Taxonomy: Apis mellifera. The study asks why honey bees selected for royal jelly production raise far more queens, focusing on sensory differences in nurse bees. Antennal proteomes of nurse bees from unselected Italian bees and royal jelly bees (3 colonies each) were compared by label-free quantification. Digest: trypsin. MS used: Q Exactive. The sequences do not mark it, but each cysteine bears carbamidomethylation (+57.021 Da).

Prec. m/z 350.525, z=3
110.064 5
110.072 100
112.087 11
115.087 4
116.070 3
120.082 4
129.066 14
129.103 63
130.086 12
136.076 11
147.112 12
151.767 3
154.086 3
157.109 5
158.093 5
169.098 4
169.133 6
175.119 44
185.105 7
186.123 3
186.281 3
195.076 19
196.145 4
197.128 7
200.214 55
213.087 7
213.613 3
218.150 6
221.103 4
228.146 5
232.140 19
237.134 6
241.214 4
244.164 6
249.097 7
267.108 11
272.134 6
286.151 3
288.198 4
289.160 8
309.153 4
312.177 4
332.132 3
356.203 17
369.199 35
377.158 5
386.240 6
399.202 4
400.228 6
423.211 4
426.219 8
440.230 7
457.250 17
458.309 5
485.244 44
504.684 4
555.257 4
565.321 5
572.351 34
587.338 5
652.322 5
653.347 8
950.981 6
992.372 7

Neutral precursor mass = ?
It comes to 1048.553 Da, via (m/z − 1.00728) × 3.

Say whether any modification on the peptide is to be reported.
None to report.

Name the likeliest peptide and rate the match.
#1 RAQEPVHGR, 0.99

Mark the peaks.
175.119 y1; 232.140 y2; 369.199 y3; 185.105 y3 2+; 565.321 y5; 228.146 b2; 356.203 b3; 485.244 b4; 157.109 y1-H2O; 158.093 y1-NH3; 457.250 a4; 110.072 imm H; 112.087 imm R-NH3